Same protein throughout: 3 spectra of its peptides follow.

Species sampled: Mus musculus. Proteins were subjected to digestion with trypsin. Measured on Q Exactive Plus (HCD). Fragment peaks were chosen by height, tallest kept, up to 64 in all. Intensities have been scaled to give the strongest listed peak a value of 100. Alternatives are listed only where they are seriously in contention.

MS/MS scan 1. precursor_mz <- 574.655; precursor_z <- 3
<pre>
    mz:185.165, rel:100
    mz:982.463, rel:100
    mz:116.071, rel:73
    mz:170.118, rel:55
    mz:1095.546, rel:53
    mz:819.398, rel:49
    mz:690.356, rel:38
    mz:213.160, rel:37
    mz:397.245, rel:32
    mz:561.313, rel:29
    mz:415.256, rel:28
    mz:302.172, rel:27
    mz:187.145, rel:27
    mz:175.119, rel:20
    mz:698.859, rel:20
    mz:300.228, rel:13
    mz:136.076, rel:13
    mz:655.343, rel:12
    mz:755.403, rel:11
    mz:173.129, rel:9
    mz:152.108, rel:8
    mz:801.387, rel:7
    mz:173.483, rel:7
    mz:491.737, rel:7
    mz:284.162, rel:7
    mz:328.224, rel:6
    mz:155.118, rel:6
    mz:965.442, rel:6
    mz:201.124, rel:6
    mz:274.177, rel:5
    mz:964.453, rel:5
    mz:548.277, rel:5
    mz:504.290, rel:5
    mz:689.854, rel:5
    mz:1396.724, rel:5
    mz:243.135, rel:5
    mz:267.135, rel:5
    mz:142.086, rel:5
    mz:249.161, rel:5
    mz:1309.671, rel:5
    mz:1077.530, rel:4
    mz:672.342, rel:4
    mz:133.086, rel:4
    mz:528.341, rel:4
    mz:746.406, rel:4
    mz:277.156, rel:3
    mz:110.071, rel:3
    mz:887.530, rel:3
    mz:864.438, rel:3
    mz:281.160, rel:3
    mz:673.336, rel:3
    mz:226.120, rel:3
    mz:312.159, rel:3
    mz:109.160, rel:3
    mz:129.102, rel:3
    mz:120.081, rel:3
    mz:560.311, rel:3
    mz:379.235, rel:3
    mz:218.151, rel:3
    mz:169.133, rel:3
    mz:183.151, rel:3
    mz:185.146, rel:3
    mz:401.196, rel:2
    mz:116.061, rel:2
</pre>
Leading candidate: LVLSK(hib)LYEEGSNKR
ID confidence: fairly high, 90%
Annotated peaks: 136.076 -> Imm-Y | 173.129 -> internal-LS-CO | 175.119 -> y1 | 185.165 -> a2 | 201.124 -> internal-LS | 213.160 -> b2 | 249.161 -> internal-LY-CO | 274.177 -> internal-SK(hib)-CO | 277.156 -> internal-LY | 281.160 -> y5++ | 284.162 -> internal-SK(hib)-H2O | 300.228 -> internal-K(hib)L-CO | 302.172 -> internal-SK(hib) | 328.224 -> internal-K(hib)L | 397.245 -> internal-LSK(hib)-H2O | 401.196 -> y7-H2O++ | 415.256 -> internal-LSK(hib) | 491.737 -> y8++ | 504.290 -> y4 | 528.341 -> internal-LSK(hib)L | 548.277 -> y9++ | 561.313 -> y5 | 655.343 -> y10++ | 672.342 -> y6-H2O | 689.854 -> y11-H2O++ | 690.356 -> y6 | 698.859 -> y11++ | 755.403 -> y12++ | 801.387 -> y7-H2O | 819.398 -> y7 | 964.453 -> y8-H2O | 965.442 -> y8-NH3 | 982.463 -> y8 | 1077.530 -> y9-H2O | 1095.546 -> y9 | 1309.671 -> y10 | 1396.724 -> y11

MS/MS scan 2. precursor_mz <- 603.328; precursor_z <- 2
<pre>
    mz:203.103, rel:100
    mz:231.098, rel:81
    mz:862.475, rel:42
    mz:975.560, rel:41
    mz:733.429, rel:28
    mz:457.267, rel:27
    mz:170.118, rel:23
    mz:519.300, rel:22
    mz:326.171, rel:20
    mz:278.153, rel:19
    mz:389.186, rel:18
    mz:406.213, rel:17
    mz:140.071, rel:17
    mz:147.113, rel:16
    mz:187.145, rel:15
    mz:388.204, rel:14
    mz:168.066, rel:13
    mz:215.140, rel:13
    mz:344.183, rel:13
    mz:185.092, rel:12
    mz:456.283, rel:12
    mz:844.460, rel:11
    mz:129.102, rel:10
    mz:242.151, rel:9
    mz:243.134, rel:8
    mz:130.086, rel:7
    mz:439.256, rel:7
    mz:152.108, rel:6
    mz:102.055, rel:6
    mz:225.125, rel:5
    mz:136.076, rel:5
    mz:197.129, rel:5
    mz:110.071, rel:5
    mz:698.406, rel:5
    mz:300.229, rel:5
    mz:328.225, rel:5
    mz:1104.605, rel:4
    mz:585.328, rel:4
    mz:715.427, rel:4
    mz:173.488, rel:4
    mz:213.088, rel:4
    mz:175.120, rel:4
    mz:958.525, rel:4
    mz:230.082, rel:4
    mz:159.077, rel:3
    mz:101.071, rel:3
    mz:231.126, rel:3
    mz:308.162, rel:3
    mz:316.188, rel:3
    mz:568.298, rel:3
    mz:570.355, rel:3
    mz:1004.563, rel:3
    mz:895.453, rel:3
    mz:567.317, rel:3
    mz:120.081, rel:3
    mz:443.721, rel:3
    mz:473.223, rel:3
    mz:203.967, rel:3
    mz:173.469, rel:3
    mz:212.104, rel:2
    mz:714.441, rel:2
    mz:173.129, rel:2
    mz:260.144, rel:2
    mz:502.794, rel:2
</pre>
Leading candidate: TEIEK(hib)LQMK
ID confidence: fairly high, 90%
Annotated peaks: 101.071 -> Imm-Q | 102.055 -> Imm-E | 129.102 -> y1-H2O | 130.086 -> y1-NH3 | 147.113 -> y1 | 203.103 -> a2 | 213.088 -> b2-H2O | 215.140 -> internal-EI-CO | 225.125 -> internal-EI-H2O | 231.098 -> b2 | 242.151 -> internal-LQ | 243.134 -> internal-EI | 260.144 -> y2-H2O | 278.153 -> y2 | 300.229 -> internal-K(hib)L-CO | 316.188 -> a3 | 326.171 -> b3-H2O | 328.225 -> internal-K(hib)L | 344.183 -> b3 | 388.204 -> y3-H2O | 389.186 -> y3-NH3 | 406.213 -> y3 | 439.256 -> internal-IEK(hib)-H2O | 456.283 -> internal-K(hib)LQ | 457.267 -> internal-IEK(hib) | 473.223 -> b4 | 519.300 -> y4 | 570.355 -> internal-IEK(hib)L | 585.328 -> internal-EK(hib)LQ | 733.429 -> y5 | 844.460 -> y6-H2O | 862.475 -> y6 | 958.525 -> y7-NH3 | 975.560 -> y7 | 1104.605 -> y8

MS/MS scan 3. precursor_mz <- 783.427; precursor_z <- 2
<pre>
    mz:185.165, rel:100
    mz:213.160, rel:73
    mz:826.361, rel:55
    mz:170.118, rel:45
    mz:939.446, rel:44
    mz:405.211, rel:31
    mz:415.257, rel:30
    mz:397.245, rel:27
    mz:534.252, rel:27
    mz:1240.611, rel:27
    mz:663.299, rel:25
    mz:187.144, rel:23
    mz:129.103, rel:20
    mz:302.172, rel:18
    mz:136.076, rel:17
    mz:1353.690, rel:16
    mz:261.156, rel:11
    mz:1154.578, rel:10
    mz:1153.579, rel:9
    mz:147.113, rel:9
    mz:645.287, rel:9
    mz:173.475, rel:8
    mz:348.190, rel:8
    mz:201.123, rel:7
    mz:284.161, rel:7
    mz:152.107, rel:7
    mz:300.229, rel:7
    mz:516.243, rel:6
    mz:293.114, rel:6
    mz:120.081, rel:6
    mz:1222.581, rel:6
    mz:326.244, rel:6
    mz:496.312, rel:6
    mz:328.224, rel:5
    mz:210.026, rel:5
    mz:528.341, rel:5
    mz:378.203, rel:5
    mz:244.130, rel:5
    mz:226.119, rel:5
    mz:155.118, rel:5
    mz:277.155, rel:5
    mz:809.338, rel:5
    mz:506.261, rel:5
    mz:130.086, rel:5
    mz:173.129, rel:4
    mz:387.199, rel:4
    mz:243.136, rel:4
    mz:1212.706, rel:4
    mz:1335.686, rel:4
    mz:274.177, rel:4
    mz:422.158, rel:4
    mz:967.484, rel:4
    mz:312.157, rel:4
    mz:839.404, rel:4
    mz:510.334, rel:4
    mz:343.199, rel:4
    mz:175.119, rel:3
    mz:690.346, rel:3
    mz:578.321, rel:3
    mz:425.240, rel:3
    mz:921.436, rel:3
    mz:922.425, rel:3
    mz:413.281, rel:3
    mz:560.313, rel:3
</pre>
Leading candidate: LVLSK(hib)LYEEGSNK
ID confidence: fairly high, 90%
Annotated peaks: 129.103 -> y1-H2O | 130.086 -> y1-NH3 | 136.076 -> Imm-Y | 147.113 -> y1 | 173.129 -> internal-LS-CO | 185.165 -> a2 | 201.123 -> internal-LS | 213.160 -> b2 | 244.130 -> y2-NH3 | 261.156 -> y2 | 274.177 -> internal-SK(hib)-CO | 277.155 -> internal-LY | 284.161 -> internal-SK(hib)-H2O | 293.114 -> internal-YE | 300.229 -> internal-K(hib)L-CO | 302.172 -> internal-SK(hib) | 326.244 -> b3 | 328.224 -> internal-K(hib)L | 348.190 -> y3 | 387.199 -> y4-H2O | 397.245 -> internal-LSK(hib)-H2O | 405.211 -> y4 | 413.281 -> b4 | 415.257 -> internal-LSK(hib) | 422.158 -> internal-YEE | 516.243 -> y5-H2O | 528.341 -> internal-LSK(hib)L | 534.252 -> y5 | 578.321 -> internal-SK(hib)LY | 645.287 -> y6-H2O | 663.299 -> y6 | 809.338 -> y7-NH3 | 826.361 -> y7 | 921.436 -> y8-H2O | 922.425 -> y8-NH3 | 939.446 -> y8 | 1153.579 -> y9 | 1154.578 -> y9 M+1 | 1240.611 -> y10 | 1335.686 -> y11-H2O | 1353.690 -> y11

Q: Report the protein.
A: Proteasome subunit alpha type-3 (Psma3, O70435).

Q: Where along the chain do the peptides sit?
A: LVLSKLYEEGSNK (53-65), LVLSKLYEEGSNKR (53-66), TEIEKLQMK (175-183).

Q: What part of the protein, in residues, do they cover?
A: Out of 255 residues, 23; that is 9%.